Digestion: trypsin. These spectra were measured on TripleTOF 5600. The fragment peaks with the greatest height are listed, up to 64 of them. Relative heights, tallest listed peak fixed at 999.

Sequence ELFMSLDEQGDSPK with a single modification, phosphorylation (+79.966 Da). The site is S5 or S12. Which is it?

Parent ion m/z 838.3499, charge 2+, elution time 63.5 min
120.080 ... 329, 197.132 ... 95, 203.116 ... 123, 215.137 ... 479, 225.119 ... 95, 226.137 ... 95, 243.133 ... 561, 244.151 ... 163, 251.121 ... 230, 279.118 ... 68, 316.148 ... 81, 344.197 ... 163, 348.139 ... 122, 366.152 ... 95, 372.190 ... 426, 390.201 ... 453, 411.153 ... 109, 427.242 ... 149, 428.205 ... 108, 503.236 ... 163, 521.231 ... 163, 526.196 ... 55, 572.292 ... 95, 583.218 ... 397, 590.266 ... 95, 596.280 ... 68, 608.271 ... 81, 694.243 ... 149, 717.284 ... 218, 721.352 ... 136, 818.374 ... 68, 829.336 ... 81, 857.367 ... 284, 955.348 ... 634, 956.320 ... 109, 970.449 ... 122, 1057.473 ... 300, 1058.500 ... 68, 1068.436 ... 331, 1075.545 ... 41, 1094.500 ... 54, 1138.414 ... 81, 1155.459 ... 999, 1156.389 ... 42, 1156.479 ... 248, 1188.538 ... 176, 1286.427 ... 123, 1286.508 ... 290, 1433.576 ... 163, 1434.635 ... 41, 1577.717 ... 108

Checked against y5 at 583.218, y8 at 955.348 and y9 at 1068.436: S12 fits, no fit for S5. Localized to S12: ELFMSLDEQGDS(+79.97)PK.

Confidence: 99%
Interpreted peaks: {"y4": 526.196, "y5": 583.218, "y8": 955.348, "y9": 1068.436, "y10": 1155.459, "y11": 1286.508, "y12": 1433.576, "y12++": 717.284, "b2": 243.133, "b3": 390.201, "b5": 608.271, "b6": 721.352, "y6-NH3": 694.243, "y8-H3PO4": 857.367, "y9-H3PO4": 970.449, "y10-H3PO4": 1057.473, "y10-NH3": 1138.414, "y11-H3PO4": 1188.538, "b2-H2O": 225.119, "b3-H2O": 372.190, "b4-H2O": 503.236, "b5-H2O": 590.266, "b7-H2O": 818.374, "a2": 215.137, "parent-H2O++": 829.336, "internal FM-CO": 251.121, "internal FM": 279.118, "internal FMS-H2O": 348.139, "internal FMS": 366.152, "imm(F)": 120.080}